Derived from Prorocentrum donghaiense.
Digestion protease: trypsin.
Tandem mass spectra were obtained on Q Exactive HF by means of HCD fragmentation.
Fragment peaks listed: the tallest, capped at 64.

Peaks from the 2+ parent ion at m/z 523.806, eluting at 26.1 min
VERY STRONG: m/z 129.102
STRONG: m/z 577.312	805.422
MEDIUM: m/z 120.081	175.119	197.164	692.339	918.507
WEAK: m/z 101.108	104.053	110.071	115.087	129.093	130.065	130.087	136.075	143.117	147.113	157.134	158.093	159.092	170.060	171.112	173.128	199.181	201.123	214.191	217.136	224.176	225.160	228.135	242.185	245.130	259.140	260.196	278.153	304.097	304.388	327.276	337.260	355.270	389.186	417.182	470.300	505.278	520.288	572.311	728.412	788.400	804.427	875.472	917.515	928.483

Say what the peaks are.
175.12 y1 +R
520.29 y4 +MIT
577.31 y5 +G
692.34 y6 +D
805.42 y7 +I
918.51 y8 +L
242.19 b2 +KL
355.27 b3 +I
470.30 b4 +D
158.09 y1-NH3
259.14 y2-NH3
788.40 y7-NH3
224.18 b2-H2O
225.16 b2-NH3
337.26 b3-H2O
101.11 a1
214.19 a2
327.28 a3
217.14 internal MI-CO
245.13 internal MI
304.10 internal DGM
417.18 internal IDGM
104.05 immonium M

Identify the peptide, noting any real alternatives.
KLIDGMITR [99%]

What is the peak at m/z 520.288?
Peak at m/z 520.288, assigned y4: the last 4 residues (MITR), charge 1+.

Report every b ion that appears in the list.
b2, b3 and b4.

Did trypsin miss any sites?
The enzyme failed to cut after K1, giving a count of 1.

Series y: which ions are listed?
y1, y4, y5, y6, y7 and y8.